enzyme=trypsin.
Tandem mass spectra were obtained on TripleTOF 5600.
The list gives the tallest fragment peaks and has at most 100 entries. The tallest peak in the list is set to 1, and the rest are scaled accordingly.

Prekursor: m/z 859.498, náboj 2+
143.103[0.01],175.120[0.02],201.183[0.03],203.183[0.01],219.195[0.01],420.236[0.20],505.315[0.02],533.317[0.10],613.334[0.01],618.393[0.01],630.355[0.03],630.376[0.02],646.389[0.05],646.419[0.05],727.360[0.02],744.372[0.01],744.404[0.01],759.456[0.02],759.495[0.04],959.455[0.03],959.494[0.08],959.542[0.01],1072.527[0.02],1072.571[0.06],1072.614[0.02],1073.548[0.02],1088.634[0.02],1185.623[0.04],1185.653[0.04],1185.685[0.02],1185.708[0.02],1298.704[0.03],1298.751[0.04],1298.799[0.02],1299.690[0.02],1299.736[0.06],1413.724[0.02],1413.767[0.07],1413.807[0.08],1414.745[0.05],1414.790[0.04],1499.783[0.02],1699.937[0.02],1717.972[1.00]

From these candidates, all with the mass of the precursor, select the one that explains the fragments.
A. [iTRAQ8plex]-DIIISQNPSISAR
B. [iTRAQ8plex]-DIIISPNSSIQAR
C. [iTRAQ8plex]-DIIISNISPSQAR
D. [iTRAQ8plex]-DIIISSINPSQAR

A fits best. b and y ion matches: 13 for A, 9 for B, 9 for C and 9 for D.

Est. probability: 99%
Matched peaks: {"y1": 175.120, "b1": 420.236, "b2": 533.317, "y6-NH3": 613.334, "y6": 630.355, "b3": 646.419, "y7-NH3": 727.360, "y7": 744.404, "b4": 759.495, "y9": 959.494, "y10": 1072.571, "b7": 1088.634, "y11": 1185.653, "b8": 1185.685, "y12": 1298.751, "parent": 1717.972}